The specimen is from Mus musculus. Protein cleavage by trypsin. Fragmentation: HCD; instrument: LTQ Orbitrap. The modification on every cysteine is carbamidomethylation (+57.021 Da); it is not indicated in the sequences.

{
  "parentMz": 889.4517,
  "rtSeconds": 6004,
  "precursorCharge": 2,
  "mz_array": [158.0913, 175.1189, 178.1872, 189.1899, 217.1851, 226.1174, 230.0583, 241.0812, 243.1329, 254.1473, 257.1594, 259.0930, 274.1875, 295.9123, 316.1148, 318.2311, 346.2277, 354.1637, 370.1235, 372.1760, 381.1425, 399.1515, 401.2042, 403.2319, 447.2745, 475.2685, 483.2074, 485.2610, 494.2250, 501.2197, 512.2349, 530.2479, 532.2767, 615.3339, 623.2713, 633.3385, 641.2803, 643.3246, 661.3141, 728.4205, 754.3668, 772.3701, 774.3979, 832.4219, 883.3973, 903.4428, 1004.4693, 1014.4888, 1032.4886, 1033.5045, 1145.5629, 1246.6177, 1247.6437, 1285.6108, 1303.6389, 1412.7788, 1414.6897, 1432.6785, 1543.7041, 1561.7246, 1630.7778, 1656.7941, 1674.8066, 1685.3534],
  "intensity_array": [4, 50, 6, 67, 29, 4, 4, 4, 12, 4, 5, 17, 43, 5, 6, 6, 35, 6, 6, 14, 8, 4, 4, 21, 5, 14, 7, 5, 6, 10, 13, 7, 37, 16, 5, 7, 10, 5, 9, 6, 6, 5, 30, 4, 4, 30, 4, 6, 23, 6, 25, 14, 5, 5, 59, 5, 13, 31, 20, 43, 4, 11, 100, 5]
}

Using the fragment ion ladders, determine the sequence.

Precursor: m/z 889.4517; charge: 2+; neutral mass: 1776.889 Da.

With water plus a proton (19.018) as the starting point, the y ladder from the C-terminus reads:
y1 175.1189: +156.1011 = R
y2 274.1875: +99.0686 = V
y3 403.2319: +129.0444 = E
y4 532.2767: +129.0448 = E
y5 661.3141: +129.0374 = E
y6 774.3979: +113.0838 = L/I
y7 903.4428: +129.0449 = E
y8 1032.4886: +129.0458 = E
y9 1145.5629: +113.0743 = L/I
y11 1303.6389: +158.0760 = a mass that would fit A + S, or G + T
y12 1432.6785: +129.0396 = E
y13 1561.7246: +129.0461 = E
y14 1674.8066: +113.0820 = L/I
What remains between the final y ion and the whole peptide (MH+)? 103.09 = A with the terminal +32.06

Reading the b ions from the N-terminus, with a proton (1.007) as the start:
b(n) 217.1851: +216.1778 = an open gap
b(n) 346.2277: +129.0426 = E
b(n) 475.2685: +129.0408 = E
b(n) 633.3385: +158.0700 = a mass that would fit A + S, or G + T

So far the sequence reads (+32.06)-ALEE<gap 158.0700>LEELEEEVR, with masses in place of the unread parts. L = Leu or Ile.

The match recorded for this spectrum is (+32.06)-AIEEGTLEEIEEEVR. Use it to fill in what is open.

158.0700 Da is GT, whose residues add up to 158.069.
Total: 1776.893 Da calculated, 1776.889 Da from the precursor.

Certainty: 90%
Peaks accounted for:
1674.8066 → y14
189.1899 → a2
1303.6389 → y11
175.1189 → y1
1561.7246 → y13
274.1875 → y2
532.2767 → y4
346.2277 → b3
1432.6785 → y12
774.3979 → y6
903.4428 → y7
217.1851 → b2
1145.5629 → y9
1032.4886 → y8
403.2319 → y3
1543.7041 → y13-H2O
259.0930 → internal EE
615.3339 → b6-H2O
372.1760 → internal IEE
475.2685 → b4
243.1329 → internal IE
1656.7941 → y14-H2O
501.2197 → internal EEIE
661.3141 → y5
633.3385 → b6
316.1148 → internal EEG
354.1637 → internal IEE-H2O
318.2311 → a3
485.2610 → internal LEEI
447.2745 → a4
257.1594 → y2-NH3
401.2042 → internal EGTL
241.0812 → internal EE-H2O
158.0913 → y1-NH3